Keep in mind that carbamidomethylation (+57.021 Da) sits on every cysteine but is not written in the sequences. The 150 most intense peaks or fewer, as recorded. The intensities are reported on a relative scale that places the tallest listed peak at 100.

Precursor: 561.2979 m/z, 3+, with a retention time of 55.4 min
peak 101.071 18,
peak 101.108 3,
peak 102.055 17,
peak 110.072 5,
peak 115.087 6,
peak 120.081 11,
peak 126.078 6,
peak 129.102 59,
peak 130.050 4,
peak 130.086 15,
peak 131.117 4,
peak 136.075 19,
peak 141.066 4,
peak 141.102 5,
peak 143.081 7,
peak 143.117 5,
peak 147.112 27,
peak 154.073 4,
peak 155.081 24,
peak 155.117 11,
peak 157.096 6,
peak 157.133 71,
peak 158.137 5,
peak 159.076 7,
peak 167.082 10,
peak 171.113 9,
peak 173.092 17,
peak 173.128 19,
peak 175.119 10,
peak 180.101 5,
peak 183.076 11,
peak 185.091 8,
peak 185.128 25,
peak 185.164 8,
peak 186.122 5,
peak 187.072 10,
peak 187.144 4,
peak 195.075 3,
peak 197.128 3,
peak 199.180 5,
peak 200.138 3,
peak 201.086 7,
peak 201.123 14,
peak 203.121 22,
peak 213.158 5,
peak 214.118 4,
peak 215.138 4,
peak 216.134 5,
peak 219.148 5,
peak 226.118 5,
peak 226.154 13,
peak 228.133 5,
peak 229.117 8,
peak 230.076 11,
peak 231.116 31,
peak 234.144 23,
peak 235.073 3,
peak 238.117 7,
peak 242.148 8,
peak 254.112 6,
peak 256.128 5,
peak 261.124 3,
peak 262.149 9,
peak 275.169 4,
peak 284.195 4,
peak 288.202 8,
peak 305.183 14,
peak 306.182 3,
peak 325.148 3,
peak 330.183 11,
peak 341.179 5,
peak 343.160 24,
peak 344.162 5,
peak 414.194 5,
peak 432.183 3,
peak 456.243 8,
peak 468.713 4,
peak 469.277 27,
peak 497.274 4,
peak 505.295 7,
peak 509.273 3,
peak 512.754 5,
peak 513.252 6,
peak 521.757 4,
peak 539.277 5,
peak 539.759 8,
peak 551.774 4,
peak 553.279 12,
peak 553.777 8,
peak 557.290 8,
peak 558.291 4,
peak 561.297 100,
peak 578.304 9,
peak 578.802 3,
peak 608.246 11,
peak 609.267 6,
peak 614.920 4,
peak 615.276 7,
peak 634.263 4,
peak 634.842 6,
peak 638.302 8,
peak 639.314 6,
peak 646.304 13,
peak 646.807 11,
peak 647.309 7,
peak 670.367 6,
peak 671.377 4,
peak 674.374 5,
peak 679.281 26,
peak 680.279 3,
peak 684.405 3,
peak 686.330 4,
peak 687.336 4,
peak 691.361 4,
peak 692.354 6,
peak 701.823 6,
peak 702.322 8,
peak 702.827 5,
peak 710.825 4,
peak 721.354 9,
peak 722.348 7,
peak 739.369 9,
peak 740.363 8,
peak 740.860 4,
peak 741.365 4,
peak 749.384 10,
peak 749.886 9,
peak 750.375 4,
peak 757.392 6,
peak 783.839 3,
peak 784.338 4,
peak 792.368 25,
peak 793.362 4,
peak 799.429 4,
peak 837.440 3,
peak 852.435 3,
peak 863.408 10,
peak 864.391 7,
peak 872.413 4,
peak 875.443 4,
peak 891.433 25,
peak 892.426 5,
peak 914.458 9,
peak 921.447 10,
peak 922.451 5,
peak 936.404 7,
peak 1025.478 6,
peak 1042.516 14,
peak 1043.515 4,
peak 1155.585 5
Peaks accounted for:
  147.112 y1
  275.169 y2
  469.277 y4
  684.405 y6
  799.429 y7
  914.458 y8
  1042.516 y9
  521.757 y9^2+
  1155.585 y10
  578.304 y10^2+
  634.842 y11^2+
  692.354 y12^2+
  749.384 y13^2+
  185.128 b2
  414.194 b4
  129.102 y1-H2O
  130.086 y1-NH3
  1025.478 y9-NH3
  512.754 y9-H2O^2+
  513.252 y9-NH3^2+
  740.363 y13-H2O^2+
  509.273 b5-H2O
  157.133 a2
  561.297 parent^3+
  343.160 internal LND
  456.243 internal LNDL
  101.071 imm. Q
  101.108 imm. K
  158.137 a2 13C
  344.162 internal LND 13C
  578.802 y10^2+ 13C
  740.860 y13-H2O^2+ 13C
  741.365 y13-H2O^2+ 13C2
  749.886 y13^2+ 13C
  1043.515 y9 13C
Call: ALNDLIQDDSKPPQK
Confidence: almost certain, 99%
Formula: C72H120N20O26
Precursor mass error: +2.1 ppm
Bond coverage: 11 of 14
From protein: tripeptidyl-peptidase II (AXG93_2415s1050, A0A176VXA7)
Protein's organism: Marchantia polymorpha
Observed mass: 1680.872 Da
Order not shown by the fragments: A1-L2, S10-K11

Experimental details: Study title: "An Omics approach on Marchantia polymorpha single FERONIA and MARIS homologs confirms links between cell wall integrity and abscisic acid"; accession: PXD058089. The material is from Marchantia polymorpha. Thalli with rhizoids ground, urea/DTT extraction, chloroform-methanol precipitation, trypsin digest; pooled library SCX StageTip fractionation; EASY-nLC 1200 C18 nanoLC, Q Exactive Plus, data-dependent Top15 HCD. Sample details: run type: fraction series; material: thallus with rhizoids; pooled conditions: Tak-1, Tak-2, Mpfer-1, Mpmri-1; extract: strong cation exchange fractionation; fraction: SCX fraction 6. Protease: trypsin. Spectra from Q Exactive Plus, fragmentation method HCD.